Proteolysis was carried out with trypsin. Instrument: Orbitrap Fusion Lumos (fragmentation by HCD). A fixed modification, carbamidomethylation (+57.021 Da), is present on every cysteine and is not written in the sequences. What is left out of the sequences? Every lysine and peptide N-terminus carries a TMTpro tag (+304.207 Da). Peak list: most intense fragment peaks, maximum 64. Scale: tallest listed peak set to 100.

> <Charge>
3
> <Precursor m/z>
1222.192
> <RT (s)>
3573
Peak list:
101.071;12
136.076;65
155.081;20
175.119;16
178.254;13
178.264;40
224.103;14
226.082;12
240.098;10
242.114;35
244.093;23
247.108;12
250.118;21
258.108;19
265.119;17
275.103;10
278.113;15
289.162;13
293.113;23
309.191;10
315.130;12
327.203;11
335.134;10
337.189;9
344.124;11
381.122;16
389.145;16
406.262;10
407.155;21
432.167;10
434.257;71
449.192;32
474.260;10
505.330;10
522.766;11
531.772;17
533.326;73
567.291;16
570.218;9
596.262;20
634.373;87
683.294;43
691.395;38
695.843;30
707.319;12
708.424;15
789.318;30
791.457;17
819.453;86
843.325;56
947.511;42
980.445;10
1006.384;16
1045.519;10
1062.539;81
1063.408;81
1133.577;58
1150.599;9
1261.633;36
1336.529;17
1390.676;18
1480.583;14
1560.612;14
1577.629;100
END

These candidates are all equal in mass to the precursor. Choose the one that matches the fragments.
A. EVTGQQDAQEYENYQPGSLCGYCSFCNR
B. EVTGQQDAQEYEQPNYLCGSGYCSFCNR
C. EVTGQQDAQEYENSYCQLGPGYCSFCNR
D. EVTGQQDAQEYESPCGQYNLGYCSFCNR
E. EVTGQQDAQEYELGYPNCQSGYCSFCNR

A, namely EVTGQQDAQEYENYQPGSLCGYCSFCNR.

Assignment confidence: 0.99
Peak annotations: {"175.119": "y1", "289.162": "y2", "449.192": "y3", "596.262": "y4", "683.294": "y5", "843.325": "y6", "1006.384": "y7", "1063.408": "y8", "1336.529": "y10", "1480.583": "y12", "1577.629": "y13", "789.318": "y13²⁺", "434.257": "b1", "533.326": "b2", "634.373": "b3", "691.395": "b4", "819.453": "b5", "947.511": "b6", "1062.539": "b7", "1133.577": "b8", "1261.633": "b9", "1390.676": "b10", "432.167": "y3-NH3", "1560.612": "y13-NH3", "1045.519": "b7-NH3", "406.262": "a1", "505.330": "a2", "791.457": "a5", "155.081": "int. PG", "224.103": "int. PGS-H2O", "240.098": "int. QE-H2O", "242.114": "int. PGS", "244.093": "int. QD", "250.118": "int. NY-CO", "258.108": "int. QE", "265.119": "int. EY-CO", "275.103": "int. EY-H2O", "278.113": "int. NY", "293.113": "int. EY", "315.130": "int. QDA", "381.122": "int. CGY", "389.145": "int. YEN-H2O", "407.155": "int. YEN", "570.218": "int. YENY", "101.071": "imm(Q)", "136.076": "imm(Y)"}